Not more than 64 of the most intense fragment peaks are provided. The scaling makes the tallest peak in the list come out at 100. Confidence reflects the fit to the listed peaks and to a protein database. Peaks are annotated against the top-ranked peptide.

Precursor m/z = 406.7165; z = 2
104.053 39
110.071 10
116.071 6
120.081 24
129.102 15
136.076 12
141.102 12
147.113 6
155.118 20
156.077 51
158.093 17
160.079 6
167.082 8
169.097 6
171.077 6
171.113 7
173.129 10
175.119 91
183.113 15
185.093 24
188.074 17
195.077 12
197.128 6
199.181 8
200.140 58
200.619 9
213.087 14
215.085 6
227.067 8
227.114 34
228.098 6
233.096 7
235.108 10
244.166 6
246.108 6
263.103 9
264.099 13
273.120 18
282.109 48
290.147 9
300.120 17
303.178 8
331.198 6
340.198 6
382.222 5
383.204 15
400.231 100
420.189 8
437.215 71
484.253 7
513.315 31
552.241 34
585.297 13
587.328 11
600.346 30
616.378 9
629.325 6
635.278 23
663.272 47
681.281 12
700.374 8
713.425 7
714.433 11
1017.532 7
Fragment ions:
m/z 158.09: y(1)-NH3
m/z 175.12: y(1)
m/z 185.09: a(2)
m/z 195.08: b(2)-H2O
m/z 200.62: y(4)++
m/z 213.09: b(2)
m/z 282.11: b(3)-H2O
m/z 300.12: b(3)
m/z 303.18: y(3)
m/z 340.20: y(7)-H2O++
m/z 382.22: y(4)-H2O
m/z 383.20: y(4)-NH3
m/z 400.23: y(4)
m/z 513.32: y(5)
m/z 600.35: y(6)
Best hit: DPSIPAGR - 99%
PTMs: none; Chemical formula: C34H57N11O12; Calculated mass: 811.4188 Da; Precursor mass error: -0.5 ppm; Matched intensity: 36%; Neutral mass: 811.418 Da

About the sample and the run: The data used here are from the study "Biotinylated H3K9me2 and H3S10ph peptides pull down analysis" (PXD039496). Species of origin: Mus musculus. Mouse spermatogonial stem cells were differentiated in vitro for 48 h by co-culture with testicular somatic cells, and lysates were used for pull-down with biotinylated histone H3 peptides. Unmodified H3, H3K9me2 and H3S10ph peptide baits (three replicates each) were compared to identify modification-specific binding proteins. Experimental condition: strain: EGFP-SSC cell line; material: spermatogonial stem cell lysate; treatment: H3K9me2 peptide bait; time: 48 h differentiation co-culture; extract: biotin-streptavidin peptide pull-down, on-bead digest. Enzyme used for proteolysis: trypsin. Instrument of acquisition: Orbitrap Fusion Lumos. Fragments with a clear isotope pattern were recalculated as singly charged ions.